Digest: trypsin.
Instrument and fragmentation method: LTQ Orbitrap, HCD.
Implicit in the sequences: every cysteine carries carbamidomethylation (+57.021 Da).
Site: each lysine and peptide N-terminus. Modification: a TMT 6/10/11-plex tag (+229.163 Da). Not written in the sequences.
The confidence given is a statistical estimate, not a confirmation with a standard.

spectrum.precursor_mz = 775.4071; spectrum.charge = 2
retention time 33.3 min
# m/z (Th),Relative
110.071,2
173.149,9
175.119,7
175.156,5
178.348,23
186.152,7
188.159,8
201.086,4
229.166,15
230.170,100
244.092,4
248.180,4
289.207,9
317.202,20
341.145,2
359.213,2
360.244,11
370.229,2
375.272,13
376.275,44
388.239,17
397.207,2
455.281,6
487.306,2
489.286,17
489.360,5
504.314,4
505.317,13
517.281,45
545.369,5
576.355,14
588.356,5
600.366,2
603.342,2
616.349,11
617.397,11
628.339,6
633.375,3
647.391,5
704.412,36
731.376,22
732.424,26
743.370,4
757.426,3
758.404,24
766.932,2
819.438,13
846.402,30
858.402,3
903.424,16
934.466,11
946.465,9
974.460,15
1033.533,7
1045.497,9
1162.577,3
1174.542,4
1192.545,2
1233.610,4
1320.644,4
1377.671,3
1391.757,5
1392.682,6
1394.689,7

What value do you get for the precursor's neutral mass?
First m/z − 1.00728, then × 2: 1548.800 Da.

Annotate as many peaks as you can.
y(1) +K 376.28
y(2) +E 505.32
y(3) +A 576.36
y(4) +A 647.39
y(5) +G 704.41
y(6) +D 819.44
y(7) +D 934.47
y(8) +V 1033.53
y(9) +E 1162.58
y(10) +A 1233.61
b(1) +S 317.20
b(2) +A 388.24
b(3) +E 517.28
b(4) +V 616.35
b(5) +D 731.38
b(6) +D 846.40
b(7) +G 903.42
b(8) +A 974.46
b(9) +A 1045.50
b(10) +E 1174.54
y(2)-18 487.31
b(2)-18 370.23
a(1) 289.21
a(2) 360.24
a(3) 489.29
a(4) 588.36
a(8) 946.47
internal AE 201.09
internal DGA 244.09
tag ion 230.17

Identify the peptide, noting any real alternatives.
  SAEVDDGAAEK (very high, 99%)

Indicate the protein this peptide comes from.
HEAT repeat-containing protein 5A (HEATR5A, Q86XA9, Homo sapiens), residues 1647 to 1657.

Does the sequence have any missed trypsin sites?
Missed cleavages: none.